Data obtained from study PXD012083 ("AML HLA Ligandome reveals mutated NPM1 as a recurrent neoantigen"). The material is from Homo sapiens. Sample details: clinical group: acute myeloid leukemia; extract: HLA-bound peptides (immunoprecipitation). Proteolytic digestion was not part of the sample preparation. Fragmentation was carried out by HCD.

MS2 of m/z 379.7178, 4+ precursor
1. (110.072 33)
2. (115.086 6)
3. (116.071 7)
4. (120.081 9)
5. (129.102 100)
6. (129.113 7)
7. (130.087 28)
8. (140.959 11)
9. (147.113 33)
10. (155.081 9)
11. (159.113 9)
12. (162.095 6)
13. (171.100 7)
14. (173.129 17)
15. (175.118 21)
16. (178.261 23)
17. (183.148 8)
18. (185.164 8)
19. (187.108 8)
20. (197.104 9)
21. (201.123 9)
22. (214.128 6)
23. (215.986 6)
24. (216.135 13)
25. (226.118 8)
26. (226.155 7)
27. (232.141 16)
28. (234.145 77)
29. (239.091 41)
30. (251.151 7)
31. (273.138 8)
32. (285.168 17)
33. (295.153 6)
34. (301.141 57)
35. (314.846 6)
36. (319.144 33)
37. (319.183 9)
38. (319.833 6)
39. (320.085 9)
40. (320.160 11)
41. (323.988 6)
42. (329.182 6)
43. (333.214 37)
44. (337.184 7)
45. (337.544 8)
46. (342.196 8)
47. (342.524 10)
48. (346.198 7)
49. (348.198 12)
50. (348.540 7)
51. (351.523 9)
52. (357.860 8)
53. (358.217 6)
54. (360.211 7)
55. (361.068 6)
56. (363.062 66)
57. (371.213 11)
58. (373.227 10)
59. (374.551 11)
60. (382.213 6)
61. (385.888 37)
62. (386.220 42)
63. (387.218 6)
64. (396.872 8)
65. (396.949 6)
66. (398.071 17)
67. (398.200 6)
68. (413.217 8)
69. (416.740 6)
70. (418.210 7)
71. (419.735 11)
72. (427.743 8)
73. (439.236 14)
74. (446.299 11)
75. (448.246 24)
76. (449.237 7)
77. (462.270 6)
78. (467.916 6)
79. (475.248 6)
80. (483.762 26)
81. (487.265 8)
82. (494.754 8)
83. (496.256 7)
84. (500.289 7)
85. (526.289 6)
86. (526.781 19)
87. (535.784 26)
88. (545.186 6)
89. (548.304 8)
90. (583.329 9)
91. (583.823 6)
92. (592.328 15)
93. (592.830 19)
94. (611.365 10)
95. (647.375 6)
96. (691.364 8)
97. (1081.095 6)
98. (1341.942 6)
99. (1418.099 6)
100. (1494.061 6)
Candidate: RQTPKKDESLVSK
Match confidence: 99%
Modifications: none | Formula: C64H114N20O22 | Monoisotopic mass: 1514.8417 Da | Intensity explained: 30% | Bond coverage: 7 of 12 | Measured neutral mass: 1514.842 Da | Residues the ladder does not order: R1-Q2, T3-K5, K6-D7, E8-S9
Ions assigned:
- 147.11: y1
- 234.15: y2
- 333.21: y3
- 446.30: y4
- 285.17: b2
- 611.37: b5
- 427.74: b7++
- 535.78: b9++
- 592.33: b10++
- 129.10: y1-H2O
- 130.09: y1-NH3
- 216.14: y2-H2O
- 526.78: b9-H2O++
- 129.11: a1
- 358.22: a3
- 592.83: b10++ isotope